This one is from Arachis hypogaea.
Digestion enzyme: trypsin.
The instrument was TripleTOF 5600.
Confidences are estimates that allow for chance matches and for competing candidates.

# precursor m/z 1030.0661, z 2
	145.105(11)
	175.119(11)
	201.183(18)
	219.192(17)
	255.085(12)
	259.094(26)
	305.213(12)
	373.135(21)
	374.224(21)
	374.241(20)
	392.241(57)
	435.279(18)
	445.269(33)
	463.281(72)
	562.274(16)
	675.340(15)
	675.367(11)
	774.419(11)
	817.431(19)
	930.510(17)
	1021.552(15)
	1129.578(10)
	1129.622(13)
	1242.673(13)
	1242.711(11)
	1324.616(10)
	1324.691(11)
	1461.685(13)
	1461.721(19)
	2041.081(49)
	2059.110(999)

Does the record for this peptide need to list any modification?
Yes. To be listed: an iTRAQ 8-plex tag on the N-terminus.

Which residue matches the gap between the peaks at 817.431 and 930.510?
They sit 113.079 apart, and that matches leucine or isoleucine (L/I) (residue mass 113.084).

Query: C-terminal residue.
Arginine [R].

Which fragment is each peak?
175.119 (y1), 562.274 (y5), 675.367 (y6), 774.419 (y7), 1129.622 (y10), 1242.711 (y11), 392.241 (b1), 463.281 (b2), 817.431 (b5), 930.510 (b6), 445.269 (b2-H2O), 435.279 (a2), 1021.552 (p-NH3 2+), 2059.110 (p), 305.213 (cleaved tag)

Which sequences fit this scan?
{"[+304.2054]-SAPQELVQQVLSGGWR": 0.99}

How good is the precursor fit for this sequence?
Computed m/z 1030.0655, giving +0.6 ppm error.